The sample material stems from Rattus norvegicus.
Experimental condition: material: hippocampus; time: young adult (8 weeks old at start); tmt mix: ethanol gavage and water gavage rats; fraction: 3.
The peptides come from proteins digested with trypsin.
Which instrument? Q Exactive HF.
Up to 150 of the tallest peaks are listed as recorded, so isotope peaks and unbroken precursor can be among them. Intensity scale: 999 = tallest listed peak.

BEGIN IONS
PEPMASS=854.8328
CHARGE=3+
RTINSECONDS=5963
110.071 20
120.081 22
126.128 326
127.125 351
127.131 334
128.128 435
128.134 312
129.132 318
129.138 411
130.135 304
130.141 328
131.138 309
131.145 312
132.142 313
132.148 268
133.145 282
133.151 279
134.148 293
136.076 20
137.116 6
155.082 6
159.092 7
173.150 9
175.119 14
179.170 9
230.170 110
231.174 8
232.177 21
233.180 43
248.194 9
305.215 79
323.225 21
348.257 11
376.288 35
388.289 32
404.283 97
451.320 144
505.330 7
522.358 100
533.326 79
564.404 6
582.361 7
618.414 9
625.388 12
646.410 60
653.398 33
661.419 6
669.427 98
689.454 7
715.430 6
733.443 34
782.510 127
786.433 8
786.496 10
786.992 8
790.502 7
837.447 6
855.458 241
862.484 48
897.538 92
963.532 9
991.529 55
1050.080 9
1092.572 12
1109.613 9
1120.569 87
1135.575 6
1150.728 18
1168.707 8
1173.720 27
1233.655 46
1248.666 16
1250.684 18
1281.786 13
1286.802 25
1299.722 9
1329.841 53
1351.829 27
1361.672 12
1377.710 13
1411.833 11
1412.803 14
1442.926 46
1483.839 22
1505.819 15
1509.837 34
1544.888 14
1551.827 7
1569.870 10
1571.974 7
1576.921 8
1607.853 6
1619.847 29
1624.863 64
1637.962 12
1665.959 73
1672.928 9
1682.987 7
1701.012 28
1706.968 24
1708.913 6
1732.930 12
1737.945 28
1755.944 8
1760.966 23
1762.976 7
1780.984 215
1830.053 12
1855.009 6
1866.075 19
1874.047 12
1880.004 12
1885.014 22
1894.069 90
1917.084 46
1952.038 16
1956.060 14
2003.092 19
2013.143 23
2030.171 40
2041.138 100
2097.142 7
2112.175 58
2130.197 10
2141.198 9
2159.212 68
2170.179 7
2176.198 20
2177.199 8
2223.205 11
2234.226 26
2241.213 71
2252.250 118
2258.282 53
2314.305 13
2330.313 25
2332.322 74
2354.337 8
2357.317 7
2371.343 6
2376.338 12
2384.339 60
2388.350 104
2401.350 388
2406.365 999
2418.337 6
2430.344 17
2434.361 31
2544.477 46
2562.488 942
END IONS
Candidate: [TMTpro]-VELSEEELK[TMTpro]DLFAK[TMTpro]
Probability correct: 99%
Next best: none close
Modifications: a TMTpro tag on the N-terminus, a TMTpro tag on K9 and a TMTpro tag on K14 | Formula: C98[13C]21H195N19[15N]6O35 | Theoretical neutral mass: 2561.4774 Da | Error: -0.3 ppm | Matched intensity: 70% | Bonds covered: 13 of 13 | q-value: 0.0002 | Measured neutral mass: 2561.477 Da
Peak labels: 2562.488 (prec), 128.128 (reporter ion), 129.138 (reporter ion), 127.125 (reporter ion), 127.131 (reporter ion), 130.141 (reporter ion), 126.128 (reporter ion), 129.132 (reporter ion), 132.142 (reporter ion), 128.134 (reporter ion), 131.145 (reporter ion), 131.138 (reporter ion), 130.135 (reporter ion), 134.148 (reporter ion), 133.145 (reporter ion), 133.151 (reporter ion), 132.148 (reporter ion), 1780.984 (b10), 451.320 (y1), 782.510 (y4), 2041.138 (b12), 522.358 (y2), 669.427 (y3), 404.283 (b1), 897.538 (y5), 1894.069 (b11), 1120.569 (b7), 533.326 (b2), 305.215 (whole tag), 1665.959 (b9), 2159.212 (y13), 646.410 (b3), 2112.175 (b13), 991.529 (b6), 1329.841 (y6), 862.484 (b5), 1233.655 (b8), 1442.926 (y7), 1917.084 (y11), 2030.171 (y12), 376.288 (a1), 733.443 (b4), 1701.012 (y9), 2013.143 (y12-NH3), 120.081 (immonium F), 1866.075 (a11), 1830.053 (y10), 1092.572 (a7), 1637.962 (a9), 618.414 (a3), 2141.198 (y13-H2O), 963.532 (a6), 1682.987 (y9-H2O), 505.330 (a2), 1762.976 (b10-H2O), 1571.974 (y8), 661.419 (int LK[TMTpro]D), 715.430 (b4-H2O)